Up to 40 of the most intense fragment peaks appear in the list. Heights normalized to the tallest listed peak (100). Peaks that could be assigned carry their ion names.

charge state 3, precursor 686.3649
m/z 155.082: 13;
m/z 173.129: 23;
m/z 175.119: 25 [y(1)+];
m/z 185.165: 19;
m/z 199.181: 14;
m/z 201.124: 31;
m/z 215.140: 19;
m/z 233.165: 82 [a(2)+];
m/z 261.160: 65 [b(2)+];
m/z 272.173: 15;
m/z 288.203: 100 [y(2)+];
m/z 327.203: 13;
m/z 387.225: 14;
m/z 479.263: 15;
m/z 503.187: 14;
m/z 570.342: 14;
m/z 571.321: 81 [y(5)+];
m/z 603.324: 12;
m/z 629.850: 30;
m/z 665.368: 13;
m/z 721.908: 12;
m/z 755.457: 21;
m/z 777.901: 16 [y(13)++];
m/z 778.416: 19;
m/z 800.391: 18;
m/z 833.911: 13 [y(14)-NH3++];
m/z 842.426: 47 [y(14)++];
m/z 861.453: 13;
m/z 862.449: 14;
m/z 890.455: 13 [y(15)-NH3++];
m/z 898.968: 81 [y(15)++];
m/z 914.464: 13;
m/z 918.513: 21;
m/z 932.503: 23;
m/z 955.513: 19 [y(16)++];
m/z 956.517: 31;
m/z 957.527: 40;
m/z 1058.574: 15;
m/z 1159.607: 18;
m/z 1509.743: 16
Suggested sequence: FLIEQQRETNNLPADLR 90%
Calculated mass: 2056.0702 Da
Precursor error: +1.3 ppm
Bond coverage: 7 of 16
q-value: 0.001
Observed mass: 2056.073 Da
Order not fixed by the main ion series: Q5-L12, P13-D15

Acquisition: The sample derives from Burkholderia sp. H5.7(2011). The sample: strain: SRS-46; genome: SAMN08567954; material: cells; treatment: uranyl nitrate; dose: 1000 µM uranium; time: 1 day; medium: 4 M medium with 0.04% yeast extract. Digestion protease: trypsin. The instrument in this experiment was Q Exactive.